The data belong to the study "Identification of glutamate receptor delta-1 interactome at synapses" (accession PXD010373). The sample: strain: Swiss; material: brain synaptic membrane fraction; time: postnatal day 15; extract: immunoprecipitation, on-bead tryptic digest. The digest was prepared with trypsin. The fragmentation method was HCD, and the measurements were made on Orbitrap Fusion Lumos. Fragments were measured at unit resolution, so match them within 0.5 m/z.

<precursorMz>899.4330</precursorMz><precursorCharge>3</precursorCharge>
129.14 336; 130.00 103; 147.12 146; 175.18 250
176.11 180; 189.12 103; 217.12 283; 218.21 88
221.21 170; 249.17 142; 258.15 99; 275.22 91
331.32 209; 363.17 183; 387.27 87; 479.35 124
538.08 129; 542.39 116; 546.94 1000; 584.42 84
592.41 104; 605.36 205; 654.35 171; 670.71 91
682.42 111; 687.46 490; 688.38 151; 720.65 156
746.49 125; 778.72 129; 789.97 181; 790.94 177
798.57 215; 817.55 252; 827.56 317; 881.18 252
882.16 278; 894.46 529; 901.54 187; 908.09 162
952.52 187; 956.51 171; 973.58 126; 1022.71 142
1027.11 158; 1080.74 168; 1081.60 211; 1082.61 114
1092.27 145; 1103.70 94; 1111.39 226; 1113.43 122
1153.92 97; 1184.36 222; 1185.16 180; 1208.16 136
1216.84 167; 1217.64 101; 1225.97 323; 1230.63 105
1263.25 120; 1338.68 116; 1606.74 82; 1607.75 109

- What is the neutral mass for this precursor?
  Subtract 1.00728 from the m/z and multiply the result by 3: 2695.277 Da.

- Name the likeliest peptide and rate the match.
  * SEIGEKQDTELQEKEAQVYQSEK, probability 0.99

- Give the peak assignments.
  129.14 [y1-H2O], 147.12 [y1], 189.12 [a2], 217.12 [b2], 258.15 [y2-H2O], 363.17 [y3], 387.27 [b4], 605.36 [y10^2], 654.35 [y5], 827.56 [y21^3], 952.52 [y8], 1027.11 [y17^2], 1081.60 [y9], 1082.61 [y9 M+1], 1103.70 [b19^2], 1184.36 [y20^2], 1230.63 [b11], 1338.68 [y11]

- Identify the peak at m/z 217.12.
  m/z 217.12 is assigned as b2, that is, the first 2 residues (SE), charge 1+.

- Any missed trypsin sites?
  Yes, 2: after K6 and K14.

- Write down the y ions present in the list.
  y1, y3, y5, y8, y9, y10, y11, y17, y20 and y21.